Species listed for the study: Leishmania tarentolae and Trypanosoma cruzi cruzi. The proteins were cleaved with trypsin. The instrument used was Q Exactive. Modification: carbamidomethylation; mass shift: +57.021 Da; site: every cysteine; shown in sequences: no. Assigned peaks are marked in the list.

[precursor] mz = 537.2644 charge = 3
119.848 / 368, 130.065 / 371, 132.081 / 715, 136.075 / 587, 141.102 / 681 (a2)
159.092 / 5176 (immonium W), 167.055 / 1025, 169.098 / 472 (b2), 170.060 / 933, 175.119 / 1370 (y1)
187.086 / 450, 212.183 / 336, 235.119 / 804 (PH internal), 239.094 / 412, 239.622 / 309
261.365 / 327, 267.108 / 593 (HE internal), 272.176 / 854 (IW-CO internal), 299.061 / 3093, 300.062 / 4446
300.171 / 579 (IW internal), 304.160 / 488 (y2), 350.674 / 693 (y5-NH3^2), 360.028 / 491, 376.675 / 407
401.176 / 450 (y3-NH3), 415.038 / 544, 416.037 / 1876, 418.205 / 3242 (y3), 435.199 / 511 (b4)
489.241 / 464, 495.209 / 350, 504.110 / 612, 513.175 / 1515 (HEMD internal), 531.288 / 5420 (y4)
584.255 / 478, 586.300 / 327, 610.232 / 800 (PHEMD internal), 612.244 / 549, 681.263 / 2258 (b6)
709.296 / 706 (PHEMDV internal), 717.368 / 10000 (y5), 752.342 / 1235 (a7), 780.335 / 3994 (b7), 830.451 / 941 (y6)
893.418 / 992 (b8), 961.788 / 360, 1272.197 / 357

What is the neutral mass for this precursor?
Subtract 1.00728 from the m/z and multiply the result by 3: 1608.771 Da.

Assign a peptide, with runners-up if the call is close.
* APHEMDVIWLNER (99%)